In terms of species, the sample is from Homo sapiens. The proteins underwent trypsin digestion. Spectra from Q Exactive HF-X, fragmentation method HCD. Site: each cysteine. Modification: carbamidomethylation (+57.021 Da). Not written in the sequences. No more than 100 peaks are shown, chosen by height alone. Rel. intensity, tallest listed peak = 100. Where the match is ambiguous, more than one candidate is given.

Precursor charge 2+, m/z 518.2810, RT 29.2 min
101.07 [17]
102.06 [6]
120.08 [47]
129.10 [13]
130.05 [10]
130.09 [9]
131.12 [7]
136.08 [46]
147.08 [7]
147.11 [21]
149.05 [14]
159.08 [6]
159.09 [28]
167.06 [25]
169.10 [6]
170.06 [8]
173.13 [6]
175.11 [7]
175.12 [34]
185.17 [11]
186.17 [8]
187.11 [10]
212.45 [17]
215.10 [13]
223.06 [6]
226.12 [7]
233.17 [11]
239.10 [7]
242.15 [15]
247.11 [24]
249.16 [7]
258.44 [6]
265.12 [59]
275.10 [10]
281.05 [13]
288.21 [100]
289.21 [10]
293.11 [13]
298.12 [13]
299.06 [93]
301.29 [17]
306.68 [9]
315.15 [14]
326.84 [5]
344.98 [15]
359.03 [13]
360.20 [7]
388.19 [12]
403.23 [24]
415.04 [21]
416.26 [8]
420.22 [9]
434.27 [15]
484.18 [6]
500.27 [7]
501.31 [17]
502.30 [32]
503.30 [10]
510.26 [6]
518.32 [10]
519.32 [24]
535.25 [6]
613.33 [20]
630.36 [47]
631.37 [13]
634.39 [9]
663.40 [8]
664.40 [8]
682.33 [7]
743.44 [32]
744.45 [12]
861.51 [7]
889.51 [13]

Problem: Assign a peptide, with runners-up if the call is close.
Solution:
- EYLQVDLR | confident, 99%

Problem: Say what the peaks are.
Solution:
101.07 immonium Q
102.06 a1
136.08 immonium Y
175.12 y1
265.12 a2
275.10 b2-H2O
288.21 y2
289.21 y2 M+1
293.11 b2
306.68 y5-H2O 2+
388.19 b3-H2O
403.23 y3
502.30 y4
503.30 y4 M+1
613.33 y5-NH3
630.36 y5
631.37 y5 M+1
743.44 y6
744.45 y6 M+1

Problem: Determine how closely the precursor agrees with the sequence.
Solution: We calculate m/z 518.2771, so the error is +7.5 ppm.